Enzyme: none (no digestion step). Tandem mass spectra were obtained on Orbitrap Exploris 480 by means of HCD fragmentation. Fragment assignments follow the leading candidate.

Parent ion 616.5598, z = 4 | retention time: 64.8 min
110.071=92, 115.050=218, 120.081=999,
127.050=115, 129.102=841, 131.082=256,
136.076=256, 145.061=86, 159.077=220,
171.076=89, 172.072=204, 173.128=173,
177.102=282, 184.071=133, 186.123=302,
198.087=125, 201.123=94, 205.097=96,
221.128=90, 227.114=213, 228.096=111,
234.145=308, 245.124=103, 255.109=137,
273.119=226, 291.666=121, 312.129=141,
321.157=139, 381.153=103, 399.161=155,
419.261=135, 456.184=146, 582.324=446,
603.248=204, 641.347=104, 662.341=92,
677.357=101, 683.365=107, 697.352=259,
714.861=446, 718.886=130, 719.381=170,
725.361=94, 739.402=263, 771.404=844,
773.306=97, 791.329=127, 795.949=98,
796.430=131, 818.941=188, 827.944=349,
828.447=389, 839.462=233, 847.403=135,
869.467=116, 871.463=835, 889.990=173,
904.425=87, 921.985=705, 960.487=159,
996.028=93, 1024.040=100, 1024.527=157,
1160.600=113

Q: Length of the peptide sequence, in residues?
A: 24 amino acid residues.

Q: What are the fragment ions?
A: b2 (115.05); imm F (120.08); internal-GS-18 (127.05); internal-GT-28 (131.08); imm Y (136.08); internal-GS (145.06); internal-GT (159.08); b3 (172.07); internal-SL-28 (173.13); internal-GF-28 (177.10); internal-GK (186.12); internal-SL (201.12); internal-GF (205.10); y2 (234.15); a4 (245.12); b4-18 (255.11); b4 (273.12); y5^2 (291.67); b5-18 (312.13); b6-18 (399.16); y4 (419.26); b7-18 (456.18); y5 (582.32); b8-18 (603.25); y11^2 (641.35); y6 (697.35); y12^2 (714.86); y13-64^2 (739.40); y13^2 (771.40); b10-18 (791.33); y14-64^2 (795.95); y14-18^2 (818.94); y14^2 (827.94); y14^2 isotope (828.45); y15-64^2 (839.46); y15^2 (871.46); y16-64^2 (889.99); y16^2 (921.99)

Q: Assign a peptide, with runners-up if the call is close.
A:
* GGGTGSGFTSLLM[Oxidation]ERLSVDYGKKS (99%)

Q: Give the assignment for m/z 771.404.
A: Peak at m/z 771.404, assigned y13^2: the last 13 residues (LMERLSVDYGKKS), charge 2+.

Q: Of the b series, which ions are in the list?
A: b2, b3 and b4.